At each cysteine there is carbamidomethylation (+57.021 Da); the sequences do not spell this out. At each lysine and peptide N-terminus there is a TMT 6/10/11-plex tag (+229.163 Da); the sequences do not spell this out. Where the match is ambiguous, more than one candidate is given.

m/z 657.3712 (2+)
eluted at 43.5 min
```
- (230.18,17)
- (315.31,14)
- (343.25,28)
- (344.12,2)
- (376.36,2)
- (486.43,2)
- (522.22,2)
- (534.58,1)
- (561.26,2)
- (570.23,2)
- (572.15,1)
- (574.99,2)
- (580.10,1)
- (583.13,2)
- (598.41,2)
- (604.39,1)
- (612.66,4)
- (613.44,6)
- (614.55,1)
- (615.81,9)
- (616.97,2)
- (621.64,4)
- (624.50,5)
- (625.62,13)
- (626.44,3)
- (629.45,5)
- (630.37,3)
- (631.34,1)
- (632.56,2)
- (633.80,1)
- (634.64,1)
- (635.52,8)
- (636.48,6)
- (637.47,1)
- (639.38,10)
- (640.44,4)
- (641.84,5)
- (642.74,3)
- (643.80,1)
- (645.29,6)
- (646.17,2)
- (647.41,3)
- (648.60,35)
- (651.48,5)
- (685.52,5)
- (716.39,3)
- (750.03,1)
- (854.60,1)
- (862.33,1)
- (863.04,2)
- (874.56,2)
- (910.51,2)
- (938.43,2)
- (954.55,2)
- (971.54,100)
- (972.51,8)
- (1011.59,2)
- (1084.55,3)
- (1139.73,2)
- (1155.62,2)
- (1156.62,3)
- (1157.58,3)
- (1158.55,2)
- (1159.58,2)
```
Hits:
1) IPSASPQTQR [confident]
Modified residues: only the fixed ones
Explained intensity: 53%
Cleavages seen: 4 of 9
Protein: Mitogen-activated protein kinase kinase kinase 1 (MAP3K1, Q13233)
Protein positions: 1014-1023
Peaks accounted for:
```
- (230.18,17) n/a
- (315.31,14) a1 or y5^2+
- (343.25,28) b1
- (344.12,2) n/a
- (376.36,2) n/a
- (486.43,2) n/a
- (522.22,2) n/a
- (534.58,1) n/a
- (561.26,2) n/a
- (570.23,2) n/a
- (572.15,1) n/a
- (574.99,2) n/a
- (580.10,1) n/a
- (583.13,2) n/a
- (598.41,2) n/a
- (604.39,1) n/a
- (612.66,4) n/a
- (613.44,6) n/a
- (614.55,1) n/a
- (615.81,9) n/a
- (616.97,2) n/a
- (621.64,4) n/a
- (624.50,5) n/a
- (625.62,13) n/a
- (626.44,3) n/a
- (629.45,5) y5
- (630.37,3) y5 isotope
- (631.34,1) n/a
- (632.56,2) n/a
- (633.80,1) n/a
- (634.64,1) n/a
- (635.52,8) n/a
- (636.48,6) n/a
- (637.47,1) n/a
- (639.38,10) n/a
- (640.44,4) n/a
- (641.84,5) n/a
- (642.74,3) n/a
- (643.80,1) n/a
- (645.29,6) n/a
- (646.17,2) n/a
- (647.41,3) n/a
- (648.60,35) p-18^2+
- (651.48,5) n/a
- (685.52,5) b5
- (716.39,3) y6
- (750.03,1) n/a
- (854.60,1) n/a
- (862.33,1) n/a
- (863.04,2) n/a
- (874.56,2) n/a
- (910.51,2) n/a
- (938.43,2) n/a
- (954.55,2) n/a
- (971.54,100) y9
- (972.51,8) y9 isotope
- (1011.59,2) n/a
- (1084.55,3) n/a
- (1139.73,2) b9
- (1155.62,2) n/a
- (1156.62,3) n/a
- (1157.58,3) n/a
- (1158.55,2) n/a
- (1159.58,2) n/a
```

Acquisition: The sample was obtained from Homo sapiens. Enzyme: trypsin. Spectra from Orbitrap Fusion Lumos, fragmentation method CID. MS2 resolution: low (0.5 m/z tolerance).